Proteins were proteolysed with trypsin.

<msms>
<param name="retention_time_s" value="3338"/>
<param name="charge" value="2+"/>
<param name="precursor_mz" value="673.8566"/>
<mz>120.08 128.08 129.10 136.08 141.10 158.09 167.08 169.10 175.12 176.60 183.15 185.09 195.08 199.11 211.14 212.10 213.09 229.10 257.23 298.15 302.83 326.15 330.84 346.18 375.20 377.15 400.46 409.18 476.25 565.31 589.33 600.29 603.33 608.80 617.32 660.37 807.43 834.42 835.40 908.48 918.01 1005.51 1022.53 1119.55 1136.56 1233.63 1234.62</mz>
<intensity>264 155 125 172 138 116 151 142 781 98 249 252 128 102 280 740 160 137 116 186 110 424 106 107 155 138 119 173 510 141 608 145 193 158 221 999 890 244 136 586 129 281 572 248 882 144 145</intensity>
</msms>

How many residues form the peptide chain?
Residue count: 12.

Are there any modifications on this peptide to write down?
Modifications to report: none.

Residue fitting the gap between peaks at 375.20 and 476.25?
Observed difference: 101.05. Matching residue: threonine (T). Residue mass: 101.05.

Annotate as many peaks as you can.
[(120.08, "immonium F"), (158.09, "y1-NH3"), (175.12, "y1"), (183.15, "a2"), (211.14, "b2"), (212.10, "internal PN"), (229.10, "internal NN"), (326.15, "internal PNN"), (375.20, "y3"), (476.25, "y4"), (589.33, "y5"), (608.80, "y11-NH3^2"), (617.32, "y11^2"), (660.37, "y6"), (807.43, "y7"), (908.48, "y8"), (1005.51, "y9-NH3"), (1022.53, "y9"), (1119.55, "y10-NH3"), (1136.56, "y10"), (1233.63, "y11")]

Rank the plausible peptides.
LPNNTFALTAER
ID confidence: 99%
Competing matches: -

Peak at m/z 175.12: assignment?
mz=175.12; ion=y1; description=the last residue (R), charge 1+

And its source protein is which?
CNH domain-containing protein (PTSG_01557, F2U0P7, Salpingoeca rosetta), residues 227 to 238.

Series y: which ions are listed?
y1, y3, y4, y5, y6, y7, y8, y9, y10 and y11.